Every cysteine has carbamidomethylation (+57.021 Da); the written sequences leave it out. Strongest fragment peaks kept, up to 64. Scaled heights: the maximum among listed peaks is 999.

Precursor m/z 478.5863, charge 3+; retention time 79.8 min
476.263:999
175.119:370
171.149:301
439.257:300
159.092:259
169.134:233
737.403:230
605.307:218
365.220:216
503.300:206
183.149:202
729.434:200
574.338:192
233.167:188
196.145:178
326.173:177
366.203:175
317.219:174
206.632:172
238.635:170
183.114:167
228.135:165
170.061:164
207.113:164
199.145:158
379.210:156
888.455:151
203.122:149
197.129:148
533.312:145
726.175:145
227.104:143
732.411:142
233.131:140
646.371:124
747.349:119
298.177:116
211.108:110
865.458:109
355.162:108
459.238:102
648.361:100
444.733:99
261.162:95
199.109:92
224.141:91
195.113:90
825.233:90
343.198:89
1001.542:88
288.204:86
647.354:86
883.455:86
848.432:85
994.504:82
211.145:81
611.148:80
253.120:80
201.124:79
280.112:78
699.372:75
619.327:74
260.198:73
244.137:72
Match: VVGSPEQYAWGIK (very high, 99%)
Elemental formula: C67H100N16O19
Calculated mass: 1432.7351 Da
Explained intensity: 20%
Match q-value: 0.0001
Identified fragments:
476.263:999 = ?
175.119:370 = ?
171.149:301 = a2
439.257:300 = ?
159.092:259 = imm(W)
169.134:233 = ?
737.403:230 = y6
605.307:218 = ?
365.220:216 = ?
503.300:206 = y4
183.149:202 = ?
729.434:200 = ?
574.338:192 = y5
233.167:188 = ?
196.145:178 = ?
326.173:177 = ?
366.203:175 = ?
317.219:174 = y3
206.632:172 = ?
238.635:170 = ?
183.114:167 = ?
228.135:165 = ?
170.061:164 = ?
207.113:164 = ?
199.145:158 = b2
379.210:156 = ?
888.455:151 = ?
203.122:149 = ?
197.129:148 = ?
533.312:145 = ?
726.175:145 = ?
227.104:143 = ?
732.411:142 = ?
233.131:140 = ?
646.371:124 = ?
747.349:119 = ?
298.177:116 = ?
211.108:110 = ?
865.458:109 = y7
355.162:108 = ?
459.238:102 = ?
648.361:100 = ?
444.733:99 = ?
261.162:95 = ?
199.109:92 = ?
224.141:91 = ?
195.113:90 = ?
825.233:90 = ?
343.198:89 = b4
1001.542:88 = ?
288.204:86 = ?
647.354:86 = ?
883.455:86 = ?
848.432:85 = y7-NH3
994.504:82 = y8
211.145:81 = ?
611.148:80 = ?
253.120:80 = ?
201.124:79 = ?
280.112:78 = ?
699.372:75 = ?
619.327:74 = ?
260.198:73 = y2
244.137:72 = ?

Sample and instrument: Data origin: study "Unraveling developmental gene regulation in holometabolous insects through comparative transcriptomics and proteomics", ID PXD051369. organism=Bombyx mori. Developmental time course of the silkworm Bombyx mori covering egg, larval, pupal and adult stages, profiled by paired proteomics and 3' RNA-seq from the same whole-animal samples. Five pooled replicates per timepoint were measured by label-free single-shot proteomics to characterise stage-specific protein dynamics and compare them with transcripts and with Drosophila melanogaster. Recorded for this sample: material: whole animal; time: pupa, day 3 post-pupation; stage: pupa. Peptides were produced with trypsin as the protease. For these measurements the instrument was Orbitrap Exploris 480 and fragmentation was done by HCD.